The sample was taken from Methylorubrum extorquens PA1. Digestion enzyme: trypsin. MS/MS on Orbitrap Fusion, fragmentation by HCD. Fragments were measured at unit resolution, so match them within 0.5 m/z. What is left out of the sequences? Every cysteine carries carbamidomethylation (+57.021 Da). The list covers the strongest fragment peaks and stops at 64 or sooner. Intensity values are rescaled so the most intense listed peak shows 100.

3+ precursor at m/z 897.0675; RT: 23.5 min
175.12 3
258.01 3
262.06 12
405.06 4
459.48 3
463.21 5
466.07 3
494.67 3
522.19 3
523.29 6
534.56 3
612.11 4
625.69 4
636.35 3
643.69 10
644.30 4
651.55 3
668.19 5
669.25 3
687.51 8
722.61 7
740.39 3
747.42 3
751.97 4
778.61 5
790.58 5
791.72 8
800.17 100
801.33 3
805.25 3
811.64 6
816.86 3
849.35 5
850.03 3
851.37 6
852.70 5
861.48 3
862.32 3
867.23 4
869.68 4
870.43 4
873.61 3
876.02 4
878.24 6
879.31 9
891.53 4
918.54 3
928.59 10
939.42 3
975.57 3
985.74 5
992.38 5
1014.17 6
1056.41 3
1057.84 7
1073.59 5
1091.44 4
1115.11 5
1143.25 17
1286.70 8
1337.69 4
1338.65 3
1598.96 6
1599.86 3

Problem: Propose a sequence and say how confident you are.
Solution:
- AGEM(+15.99)GGGSGNTGVPGASPAAEGNKNQDSR: firm

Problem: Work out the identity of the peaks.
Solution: 175.12 [y1], 258.01 [b3], 262.06 [y2], 405.06 [b4], 643.69 [y12++], 687.51 [y13++], 747.42 [y6], 800.17 [y16++], 861.48 [y7], 918.54 [y8], 928.59 [y19++], 985.74 [y20++], 992.38 [b12], 1014.17 [y21++], 1091.44 [b13], 1143.25 [y25++], 1286.70 [y12], 1598.96 [y16], 1599.86 [y16 iso1]

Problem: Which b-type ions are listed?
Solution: b3, b4, b12 and b13.